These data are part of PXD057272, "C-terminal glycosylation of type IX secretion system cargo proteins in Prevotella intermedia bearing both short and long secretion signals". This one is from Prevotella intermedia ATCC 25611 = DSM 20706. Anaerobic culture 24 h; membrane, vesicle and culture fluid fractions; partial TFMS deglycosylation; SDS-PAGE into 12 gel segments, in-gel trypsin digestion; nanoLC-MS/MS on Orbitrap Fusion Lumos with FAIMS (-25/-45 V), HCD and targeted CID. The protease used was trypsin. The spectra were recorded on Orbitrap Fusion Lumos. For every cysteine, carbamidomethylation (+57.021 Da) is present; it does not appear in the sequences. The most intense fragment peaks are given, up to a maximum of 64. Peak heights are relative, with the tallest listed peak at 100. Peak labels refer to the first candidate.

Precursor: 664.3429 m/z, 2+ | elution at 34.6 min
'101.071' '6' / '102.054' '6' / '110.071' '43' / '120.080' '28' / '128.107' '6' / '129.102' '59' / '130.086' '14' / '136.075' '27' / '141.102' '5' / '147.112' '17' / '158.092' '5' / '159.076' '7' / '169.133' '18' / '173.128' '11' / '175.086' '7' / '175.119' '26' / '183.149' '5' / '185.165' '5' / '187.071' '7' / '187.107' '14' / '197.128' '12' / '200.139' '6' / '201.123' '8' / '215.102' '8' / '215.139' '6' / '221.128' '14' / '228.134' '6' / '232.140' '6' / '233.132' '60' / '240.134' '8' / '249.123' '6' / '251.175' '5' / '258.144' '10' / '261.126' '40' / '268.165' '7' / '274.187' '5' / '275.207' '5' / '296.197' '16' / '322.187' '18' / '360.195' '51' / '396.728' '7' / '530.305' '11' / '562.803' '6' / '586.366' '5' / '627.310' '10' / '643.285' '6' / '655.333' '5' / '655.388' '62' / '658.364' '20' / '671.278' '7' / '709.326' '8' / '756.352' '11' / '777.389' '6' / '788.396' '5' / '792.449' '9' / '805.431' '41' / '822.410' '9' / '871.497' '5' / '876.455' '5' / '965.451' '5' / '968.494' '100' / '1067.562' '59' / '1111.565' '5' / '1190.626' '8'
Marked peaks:
- 175.119: y1 +R
- 274.187: y2 +V
- 530.305: y4 +QQ
- 658.364: y5 +Q
- 805.431: y6 +F
- 968.494: y7 +Y
- 1067.562: y8 +V
- 261.126: b2 +M[+15.9949]L
- 360.195: b3 +V
- 158.092: y1-NH3
- 197.128: b2-CH4SO
- 296.197: b3-CH4SO
- 233.132: a2
- 655.333: p-H2O^2
- 200.139: int. QV-CO
- 228.134: int. QV
- 101.071: immonium Q
- 120.080: immonium F
- 136.075: immonium Y
Leading candidate: M[+15.9949]LVYFQQQVR
Reliability: very high
Modified residues: oxidation on M1
Molecular formula: C60H94N16O16S
Mass error: -3.2 ppm
Explained intensity: 51%
Backbone bonds with an ion: 7 of 9
Likely also present: DVDGFHPINVGR, charge 2, m/z 663.33; its peaks: b2 215.102, y2 232.140, y6 655.388, b6 671.278, y7 792.449, y10 1111.565